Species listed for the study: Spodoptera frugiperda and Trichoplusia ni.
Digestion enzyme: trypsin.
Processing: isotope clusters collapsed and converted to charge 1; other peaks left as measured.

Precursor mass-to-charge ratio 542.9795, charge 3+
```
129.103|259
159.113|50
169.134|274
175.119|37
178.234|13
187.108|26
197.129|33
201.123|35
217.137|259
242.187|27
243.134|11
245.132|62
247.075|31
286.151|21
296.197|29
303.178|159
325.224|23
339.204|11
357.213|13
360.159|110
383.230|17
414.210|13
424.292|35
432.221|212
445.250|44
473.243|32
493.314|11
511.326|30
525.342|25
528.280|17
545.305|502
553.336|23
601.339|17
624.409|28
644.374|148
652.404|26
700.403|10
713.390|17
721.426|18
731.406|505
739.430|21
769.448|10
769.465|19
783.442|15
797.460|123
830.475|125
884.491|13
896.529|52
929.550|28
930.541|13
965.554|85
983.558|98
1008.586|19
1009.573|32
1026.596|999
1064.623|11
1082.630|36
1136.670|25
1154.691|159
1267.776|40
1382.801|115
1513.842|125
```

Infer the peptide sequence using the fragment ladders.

Charge 3+ and m/z 542.9795 put the neutral mass of the precursor at 1625.917 Da.

We read the y series from the C-terminus, starting from water plus a proton (19.018):
y1 175.119: +156.101 = R
y2 303.178: +128.059 = Q
y3 432.221: +129.043 = E
y4 545.305: +113.084 = L/I
y5 644.374: +99.069 = V
y6 731.406: +87.032 = S
y7 830.475: +99.069 = V
y8 929.550: +99.075 = V
y9 1026.596: +97.046 = P
y10 1154.691: +128.095 = K
y11 1267.776: +113.085 = L/I
y12 1382.801: +115.025 = D
y13 1513.842: +131.041 = M
From the final y ion to the whole peptide (MH+): 113.08 = L/I

b ladder from the N-terminus, baseline proton = 1.007:
b2 245.132: +244.125 = possibly F + P, or L/I + M
b3 360.159: +115.027 = D
b4 473.243: +113.084 = L/I
b5 601.339: +128.096 = K
b7 797.460: +196.121 = possibly P + V
b8 896.529: +99.069 = V
b9 983.558: +87.029 = S
b10 1082.630: +99.072 = V

With a calculated mass of 1625.917 Da, LMDIKPVVSVLEQR is the matched peptide. Caveat: nothing in these steps tells L from I.

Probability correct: 99%
Marked peaks: 159.113 int(VS-CO), 169.134 int(PV-CO), 175.119 y1, 187.108 int(VS), 197.129 int(PV), 217.137 a2, 242.187 int(IK), 243.134 int(LE), 245.132 b2, 247.075 int(MD), 286.151 y2-NH3, 296.197 int(PVV), 303.178 y2, 325.224 int(KPV), 357.213 int(DIK), 360.159 b3, 383.230 int(PVVS), 414.210 y3-H2O, 424.292 int(KPVV), 432.221 y3, 445.250 a4, 473.243 b4, 528.280 y4-NH3, 545.305 y4, 601.339 b5, 644.374 y5, 713.390 y6-H2O, 731.406 y6, 769.465 a7, 797.460 b7, 830.475 y7, 896.529 b8, 929.550 y8, 965.554 b9-H2O, 983.558 b9, 1008.586 y9-H2O, 1009.573 y9-NH3, 1026.596 y9, 1064.623 b10-H2O, 1082.630 b10, 1154.691 y10, 1267.776 y11, 1382.801 y12, 1513.842 y13